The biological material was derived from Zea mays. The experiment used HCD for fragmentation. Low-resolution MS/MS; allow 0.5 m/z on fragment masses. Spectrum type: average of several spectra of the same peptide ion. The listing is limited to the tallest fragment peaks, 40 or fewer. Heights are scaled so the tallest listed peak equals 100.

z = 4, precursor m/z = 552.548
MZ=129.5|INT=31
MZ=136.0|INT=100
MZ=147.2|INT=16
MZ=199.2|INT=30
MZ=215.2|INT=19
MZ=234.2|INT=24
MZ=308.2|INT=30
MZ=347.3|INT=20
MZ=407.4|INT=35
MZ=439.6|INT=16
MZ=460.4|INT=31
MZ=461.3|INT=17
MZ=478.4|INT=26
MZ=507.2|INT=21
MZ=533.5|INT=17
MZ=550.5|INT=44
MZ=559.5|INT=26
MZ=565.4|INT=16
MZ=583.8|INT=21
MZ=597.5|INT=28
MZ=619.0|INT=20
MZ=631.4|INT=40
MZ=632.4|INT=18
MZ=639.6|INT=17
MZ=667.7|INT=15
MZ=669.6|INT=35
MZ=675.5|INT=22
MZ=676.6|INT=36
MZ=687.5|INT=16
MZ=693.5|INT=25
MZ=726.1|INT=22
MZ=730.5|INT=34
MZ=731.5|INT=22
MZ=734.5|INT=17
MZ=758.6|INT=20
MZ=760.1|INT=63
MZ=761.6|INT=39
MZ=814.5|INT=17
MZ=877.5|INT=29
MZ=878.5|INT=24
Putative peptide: AVHVASQYGQTAFLHHIISK (confidence 99%)
Mods: none; Elemental formula: C101H155N29O27; Residues whose order the peaks leave open: A1-H3, G9-T11, A12-L14
Assignments: 147.2 y1, 234.2 y2, 347.3 y3, 460.4 y4, 597.5 y5, 734.5 y6, 533.5 y9(2+), 676.6 y12(2+), 308.2 b3, 407.4 b4, 478.4 b5, 565.4 b6, 693.5 b7, 675.5 b7-18, 583.8 y10(2+) or b16(3+), 136.0 immonium Y